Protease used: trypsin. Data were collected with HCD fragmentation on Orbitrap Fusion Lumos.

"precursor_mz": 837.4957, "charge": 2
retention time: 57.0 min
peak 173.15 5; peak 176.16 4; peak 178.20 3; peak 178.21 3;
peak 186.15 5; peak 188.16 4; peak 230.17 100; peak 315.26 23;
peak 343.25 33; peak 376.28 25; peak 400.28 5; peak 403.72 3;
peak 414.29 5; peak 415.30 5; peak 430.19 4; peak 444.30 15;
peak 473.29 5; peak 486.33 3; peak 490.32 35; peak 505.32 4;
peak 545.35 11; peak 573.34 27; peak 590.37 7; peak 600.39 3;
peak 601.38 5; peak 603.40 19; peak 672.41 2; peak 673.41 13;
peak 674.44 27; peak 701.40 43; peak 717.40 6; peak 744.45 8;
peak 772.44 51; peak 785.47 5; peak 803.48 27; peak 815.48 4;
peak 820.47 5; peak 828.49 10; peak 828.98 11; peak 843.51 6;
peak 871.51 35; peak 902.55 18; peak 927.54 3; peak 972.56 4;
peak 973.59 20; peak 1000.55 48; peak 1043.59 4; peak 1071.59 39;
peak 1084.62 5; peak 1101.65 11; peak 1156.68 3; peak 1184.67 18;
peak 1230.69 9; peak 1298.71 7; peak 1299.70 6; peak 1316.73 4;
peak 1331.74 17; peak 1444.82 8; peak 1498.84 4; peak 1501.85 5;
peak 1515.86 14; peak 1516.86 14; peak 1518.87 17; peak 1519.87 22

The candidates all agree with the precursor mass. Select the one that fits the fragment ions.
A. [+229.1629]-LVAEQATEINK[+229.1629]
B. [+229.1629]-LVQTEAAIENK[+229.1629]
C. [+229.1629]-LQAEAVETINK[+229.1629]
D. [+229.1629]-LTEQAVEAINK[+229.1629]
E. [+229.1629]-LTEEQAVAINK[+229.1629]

Answer: D
Ion types: b and y; matched: 8 for A, 8 for B, 8 for C, 20 for D and 14 for E.

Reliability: 99%
What each peak is: {"230.17": "intact tag", "315.26": "a(1)", "343.25": "b(1)", "376.28": "y(1)", "430.19": "internal TEQA", "444.30": "b(2)", "473.29": "y(2)-NH3", "490.32": "y(2)", "545.35": "a(3)", "573.34": "b(3)", "603.40": "y(3)", "673.41": "a(4)", "674.44": "y(4)", "701.40": "b(4)", "744.45": "a(5)", "772.44": "b(5)", "785.47": "y(5)-H2O", "803.48": "y(5)", "828.49": "parent-H2O(2+)", "828.98": "parent-NH3(2+)", "843.51": "a(6)", "871.51": "b(6)", "902.55": "y(6)", "972.56": "a(7)", "973.59": "y(7)", "1000.55": "b(7)", "1043.59": "a(8)", "1071.59": "b(8)", "1084.62": "y(8)-NH3", "1101.65": "y(8)", "1156.68": "a(9)", "1184.67": "b(9)", "1230.69": "y(9)", "1298.71": "b(10)", "1331.74": "y(10)"}